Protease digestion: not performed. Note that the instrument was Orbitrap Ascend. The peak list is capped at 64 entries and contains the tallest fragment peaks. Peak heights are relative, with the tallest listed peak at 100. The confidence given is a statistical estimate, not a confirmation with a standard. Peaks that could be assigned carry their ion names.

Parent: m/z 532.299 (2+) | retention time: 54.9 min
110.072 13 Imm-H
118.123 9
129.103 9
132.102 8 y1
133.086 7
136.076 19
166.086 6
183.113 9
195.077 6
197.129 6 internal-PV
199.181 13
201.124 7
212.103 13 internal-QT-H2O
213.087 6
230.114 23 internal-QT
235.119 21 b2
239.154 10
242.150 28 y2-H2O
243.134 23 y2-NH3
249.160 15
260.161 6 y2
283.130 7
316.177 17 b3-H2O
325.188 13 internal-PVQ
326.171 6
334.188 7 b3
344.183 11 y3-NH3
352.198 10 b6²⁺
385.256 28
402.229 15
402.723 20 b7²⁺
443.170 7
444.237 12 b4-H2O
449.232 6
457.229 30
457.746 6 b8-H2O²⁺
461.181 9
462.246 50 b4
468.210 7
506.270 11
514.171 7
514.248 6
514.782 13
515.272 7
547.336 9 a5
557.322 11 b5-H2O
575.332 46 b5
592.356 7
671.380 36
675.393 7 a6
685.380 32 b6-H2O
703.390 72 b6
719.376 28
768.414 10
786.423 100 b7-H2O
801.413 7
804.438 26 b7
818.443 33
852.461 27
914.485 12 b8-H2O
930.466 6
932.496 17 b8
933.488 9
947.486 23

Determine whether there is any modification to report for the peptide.
No modifications to list.

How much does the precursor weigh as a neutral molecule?
1062.583 Da [(m/z − 1.00728) × 2].

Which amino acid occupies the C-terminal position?
Leucine or isoleucine [L/I].

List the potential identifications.
HPVQIQTQL 0.99

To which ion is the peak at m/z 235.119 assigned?
What appears at m/z 235.119 is b2, namely the first 2 residues (HP), charge 1+.

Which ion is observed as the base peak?
The peak at m/z 786.423 belongs to b7-H2O, i.e. the first 7 residues (HPVQIQT), charge 1+ after loss of water.

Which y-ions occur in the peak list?
y1 and y2.